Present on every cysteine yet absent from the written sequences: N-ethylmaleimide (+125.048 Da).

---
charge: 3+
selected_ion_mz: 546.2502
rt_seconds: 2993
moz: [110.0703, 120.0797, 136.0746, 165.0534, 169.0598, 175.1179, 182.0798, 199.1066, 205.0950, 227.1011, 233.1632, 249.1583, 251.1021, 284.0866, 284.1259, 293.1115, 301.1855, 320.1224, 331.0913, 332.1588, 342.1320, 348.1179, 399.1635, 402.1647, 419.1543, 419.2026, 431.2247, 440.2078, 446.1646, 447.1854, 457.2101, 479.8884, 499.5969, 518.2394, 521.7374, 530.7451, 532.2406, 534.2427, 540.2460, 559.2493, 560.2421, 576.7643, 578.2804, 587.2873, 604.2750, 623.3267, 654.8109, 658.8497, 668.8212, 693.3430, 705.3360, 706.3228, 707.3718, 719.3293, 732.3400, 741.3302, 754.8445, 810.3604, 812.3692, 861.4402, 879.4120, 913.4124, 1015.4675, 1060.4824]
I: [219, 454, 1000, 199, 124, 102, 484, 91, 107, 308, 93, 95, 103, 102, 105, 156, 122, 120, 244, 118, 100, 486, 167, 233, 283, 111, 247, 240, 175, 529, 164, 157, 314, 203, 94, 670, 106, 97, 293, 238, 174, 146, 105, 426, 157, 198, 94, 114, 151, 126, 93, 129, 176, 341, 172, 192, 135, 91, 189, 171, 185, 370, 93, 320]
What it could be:
* QGDYIFTAHHVGEY [0.99]
PTMs: none
Mass error: -1.8 ppm
Matched intensity: 53%
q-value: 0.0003
Residues whose order the peaks leave open: G2-D3, H10-E13
Ions assigned: 110.07 (H immonium), 120.08 (F immonium), 136.07 (Y immonium), 169.06 (b2-NH3), 182.08 (y1), 284.09 (b3-NH3), 293.11 (y2-H2O), 446.16 (b4-H2O), 457.21 (y8²⁺), 521.74 (y9-H2O²⁺), 530.75 (y9²⁺), 540.25 (p-H2O³⁺), 559.25 (b5-H2O), 560.24 (b5-NH3), 576.76 (b10-H2O²⁺), 578.28 (y10-H2O²⁺), 587.29 (y10²⁺), 604.28 (y5), 654.81 (b12-H2O²⁺), 668.82 (y11²⁺), 706.32 (b6-H2O), 719.33 (b13-H2O²⁺), 741.33 (y6), 754.84 (y13²⁺), 812.37 (y7), 913.41 (y8), 1015.47 (b9-H2O), 1060.48 (y9)

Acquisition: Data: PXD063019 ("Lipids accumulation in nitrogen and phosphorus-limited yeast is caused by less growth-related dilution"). Species in the dataset: Yarrowia lipolytica and Rhodotorula toruloides. Sample details: strain: IFO0880; material: cells; method: label-free data-dependent acquisition, Orbitrap Fusion Lumos. Protein digestion was performed with trypsin. The method of fragmentation was HCD.